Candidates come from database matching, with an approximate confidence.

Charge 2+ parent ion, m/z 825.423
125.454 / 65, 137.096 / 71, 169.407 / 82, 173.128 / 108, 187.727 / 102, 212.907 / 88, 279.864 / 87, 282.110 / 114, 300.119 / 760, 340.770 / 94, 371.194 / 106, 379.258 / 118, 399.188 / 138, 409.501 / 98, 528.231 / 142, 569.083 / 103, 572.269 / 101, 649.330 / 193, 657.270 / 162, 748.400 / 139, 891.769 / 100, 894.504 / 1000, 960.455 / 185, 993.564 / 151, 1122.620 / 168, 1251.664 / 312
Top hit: SPDVEEVPVDSHLVK (confidence 90%)
Molecular formula: C72H116N18O26
Matched intensity: 68%
Bonds covered: 5 of 14
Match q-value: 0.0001
From protein: U4/U6.U5 tri-snRNP-associated protein 1 (LOC113497625, A0A7E5VXF9)
Residues: 44-58
Species: Trichoplusia ni
Fragment ions: y8+ 894.504, y9+ 993.564, y10+ 1122.620, y11+ 1251.664, b3+ 300.119, b4+ 399.188, b5+ 528.231, b6+ 657.270, b3-H2O+ 282.110, a4+ 371.194, int PVDSHL 649.330

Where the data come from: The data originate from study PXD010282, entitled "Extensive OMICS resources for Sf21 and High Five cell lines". Species listed for the study: Spodoptera frugiperda and Trichoplusia ni. Conditions of this sample: strain: High Five; material: cells; extract: tryptic peptides, high pH reversed-phase prefractionated; method: MaxQuant Andromeda peak list, HCD FTMS. The peptides result from digestion with trypsin. Fragments with a clear isotope pattern were recalculated as singly charged ions.